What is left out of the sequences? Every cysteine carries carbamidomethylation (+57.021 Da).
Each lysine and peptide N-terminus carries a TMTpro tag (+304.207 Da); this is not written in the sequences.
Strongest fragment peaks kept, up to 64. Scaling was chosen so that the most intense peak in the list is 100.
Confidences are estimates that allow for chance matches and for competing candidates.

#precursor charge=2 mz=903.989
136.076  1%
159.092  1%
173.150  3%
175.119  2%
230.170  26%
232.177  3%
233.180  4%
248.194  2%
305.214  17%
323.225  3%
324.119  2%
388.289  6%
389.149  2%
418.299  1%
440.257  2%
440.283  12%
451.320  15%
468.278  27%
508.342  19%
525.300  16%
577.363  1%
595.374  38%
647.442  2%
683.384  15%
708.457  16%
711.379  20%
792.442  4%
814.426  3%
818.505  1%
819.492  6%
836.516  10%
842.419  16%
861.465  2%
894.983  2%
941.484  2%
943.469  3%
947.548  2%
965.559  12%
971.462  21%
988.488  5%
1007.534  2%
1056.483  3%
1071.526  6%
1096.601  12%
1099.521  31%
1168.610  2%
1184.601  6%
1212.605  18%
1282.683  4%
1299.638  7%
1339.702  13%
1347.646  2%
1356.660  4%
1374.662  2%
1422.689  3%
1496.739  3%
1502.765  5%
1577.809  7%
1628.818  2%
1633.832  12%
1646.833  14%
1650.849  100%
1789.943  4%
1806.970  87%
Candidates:
1. YGWMEQISGK, probability 99%
Modifications: only the fixed ones | Elemental formula: C70[13C]14H129N15[15N]4O22S | Explained intensity: 67% | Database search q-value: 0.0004
Ions assigned: imm(Y) at 136.076; imm(W) at 159.092; cleaved tag at 305.214; internal-MEQ at 389.149; a(1) at 440.283; y(1) at 451.320; b(1) at 468.278; y(2) at 508.342; b(2) at 525.300; y(3)-H2O at 577.363; y(3) at 595.374; a(3) at 683.384; y(4) at 708.457; b(3) at 711.379; a(4) at 814.426; y(5)-H2O at 818.505; y(5)-NH3 at 819.492; y(5) at 836.516; b(4) at 842.419; precursor-H2O^2 at 894.983; a(5) at 943.469; y(6)-H2O at 947.548; y(6) at 965.559; b(5) at 971.462; a(6) at 1071.526; y(7) at 1096.601; b(6) at 1099.521; b(7) at 1212.605; y(8) at 1282.683; b(8) at 1299.638; y(9) at 1339.702; b(9) at 1356.660; precursor at 1806.970

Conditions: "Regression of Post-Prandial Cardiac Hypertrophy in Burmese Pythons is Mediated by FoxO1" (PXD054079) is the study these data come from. Material from Python bivittatus was analysed. Sample details: material: heart ventricle tissue; mixed: pooled feeding timepoints (TMT multiplex). Protein cleavage by trypsin. The measurements were made on Q Exactive HF-X. The peak lists were processed by MaxQuant, which moves fragments of known charge to their 1+ m/z.